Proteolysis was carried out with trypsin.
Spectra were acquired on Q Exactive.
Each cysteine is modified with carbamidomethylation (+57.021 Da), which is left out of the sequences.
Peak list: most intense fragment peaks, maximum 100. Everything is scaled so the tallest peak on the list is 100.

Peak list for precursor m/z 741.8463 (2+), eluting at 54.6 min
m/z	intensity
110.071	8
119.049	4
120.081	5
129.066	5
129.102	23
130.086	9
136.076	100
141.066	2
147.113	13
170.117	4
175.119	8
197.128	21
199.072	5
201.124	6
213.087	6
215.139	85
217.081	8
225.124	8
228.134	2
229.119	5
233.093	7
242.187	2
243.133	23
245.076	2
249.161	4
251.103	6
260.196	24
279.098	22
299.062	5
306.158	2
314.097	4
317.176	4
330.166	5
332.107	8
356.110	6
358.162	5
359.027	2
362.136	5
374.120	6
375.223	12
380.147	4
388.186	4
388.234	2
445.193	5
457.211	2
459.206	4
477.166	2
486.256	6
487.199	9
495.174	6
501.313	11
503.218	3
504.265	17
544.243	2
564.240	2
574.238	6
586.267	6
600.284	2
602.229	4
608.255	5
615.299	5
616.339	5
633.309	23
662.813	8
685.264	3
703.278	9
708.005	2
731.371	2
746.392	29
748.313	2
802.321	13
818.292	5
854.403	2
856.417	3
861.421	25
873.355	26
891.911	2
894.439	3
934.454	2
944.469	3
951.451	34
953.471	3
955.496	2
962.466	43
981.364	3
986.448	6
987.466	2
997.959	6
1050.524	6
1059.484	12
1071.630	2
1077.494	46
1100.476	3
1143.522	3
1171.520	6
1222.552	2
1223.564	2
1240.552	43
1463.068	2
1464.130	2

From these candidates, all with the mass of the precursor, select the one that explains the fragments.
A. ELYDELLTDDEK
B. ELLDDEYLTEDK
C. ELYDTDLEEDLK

The answer is C.

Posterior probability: 0.99
Fragment ions: {"y1": 147.113, "y2": 260.196, "y3": 375.223, "y4": 504.265, "y5": 633.309, "y6": 746.392, "y7": 861.421, "y8": 962.466, "y9": 1077.494, "y10": 1240.552, "b2": 243.133, "y1-H2O": 129.102, "y1-NH3": 130.086, "y2-H2O": 242.187, "y4-H2O": 486.256, "y5-H2O": 615.299, "y9-H2O": 1059.484, "y10-H2O": 1222.552, "b2-H2O": 225.124, "b3-H2O": 388.186, "a2": 215.139, "internal DT-H2O": 199.072, "internal DL-CO": 201.124, "internal DT": 217.081, "internal DL": 229.119, "internal ED": 245.076, "internal YD-CO": 251.103, "internal YD": 279.098, "internal DTD-H2O": 314.097, "internal TDL": 330.166, "internal DTD": 332.107, "internal EED-H2O": 356.110, "internal DLE": 358.162, "internal YDT-H2O": 362.136, "internal EED": 374.120, "internal YDT": 380.147, "internal DTDL": 445.193, "internal TDLE": 459.206, "internal DLEE": 487.199, "internal YDTD": 495.174, "imm Y": 136.076, "y10-H2O 13C": 1223.564}